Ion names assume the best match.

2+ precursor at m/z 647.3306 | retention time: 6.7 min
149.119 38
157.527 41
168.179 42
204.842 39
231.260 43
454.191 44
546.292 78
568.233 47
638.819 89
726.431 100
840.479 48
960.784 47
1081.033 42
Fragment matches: 726.431 [y(6)], 840.479 [y(7)], 546.292 [y(10)^2], 454.191 [b(5)], 568.233 [b(6)], 638.819 [prec-17^2]
Leading candidate: MAGGHNPRPTQK [90%]
Molecular formula: C53H88N20O16S
Monoisotopic mass: 1292.6408 Da
Error: +4.5 ppm
Intensity explained: 58%
Bonds covered: 3 of 11
Residues the ladder does not order: M1-A2, G3-H5, P7-K12

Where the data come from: organism=Desulfofundulus sp. TPOSR. enzyme=trypsin. Tandem mass spectra were obtained on Orbitrap Exploris 480 by means of HCD fragmentation.